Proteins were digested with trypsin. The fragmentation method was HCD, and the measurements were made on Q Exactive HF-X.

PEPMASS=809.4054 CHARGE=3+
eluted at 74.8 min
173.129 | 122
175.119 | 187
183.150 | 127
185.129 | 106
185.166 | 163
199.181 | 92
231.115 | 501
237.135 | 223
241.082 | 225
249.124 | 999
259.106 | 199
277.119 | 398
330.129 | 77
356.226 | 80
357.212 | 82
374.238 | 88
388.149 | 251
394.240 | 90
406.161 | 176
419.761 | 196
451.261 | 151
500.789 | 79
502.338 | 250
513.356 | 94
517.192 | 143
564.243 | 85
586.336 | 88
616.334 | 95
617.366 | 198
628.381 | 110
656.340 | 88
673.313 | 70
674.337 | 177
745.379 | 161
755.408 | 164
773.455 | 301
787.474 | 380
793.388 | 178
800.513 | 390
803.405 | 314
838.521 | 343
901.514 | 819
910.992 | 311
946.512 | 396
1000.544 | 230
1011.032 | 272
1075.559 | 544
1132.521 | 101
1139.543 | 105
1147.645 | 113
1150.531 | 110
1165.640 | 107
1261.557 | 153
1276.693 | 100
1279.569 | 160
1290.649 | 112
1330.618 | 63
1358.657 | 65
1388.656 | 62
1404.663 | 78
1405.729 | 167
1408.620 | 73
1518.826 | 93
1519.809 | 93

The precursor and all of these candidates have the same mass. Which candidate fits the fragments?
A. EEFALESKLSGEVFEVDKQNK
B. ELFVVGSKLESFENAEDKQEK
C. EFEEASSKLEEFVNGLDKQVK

C, EFEEASSKLEEFVNGLDKQVK. How many b and y ions does each candidate match? 2 for A, 0 for B and 20 for C.

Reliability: high, 99%
Ion assignments: a2 at 249.124, y8 at 901.514, y19++ at 1075.559, b2 at 277.119, y17++ at 946.512, y7 at 787.474, parent-H2O+++ at 803.405, y16++ at 910.992, y18++ at 1011.032, b3-H2O at 388.149, y4 at 502.338, b2-H2O at 259.106, y5 at 617.366, b3 at 406.161, y12 at 1405.729, b11 at 1279.569, b11-H2O at 1261.557, y8++ at 451.261, b4-H2O at 517.192, y10 at 1147.645, b10 at 1150.531, b10-H2O at 1132.521, y11 at 1276.693, y13 at 1518.826, y7++ at 394.240, y3 at 374.238, y3-NH3 at 357.212, y9++ at 500.789, EEA internal at 330.129, b12-H2O at 1408.620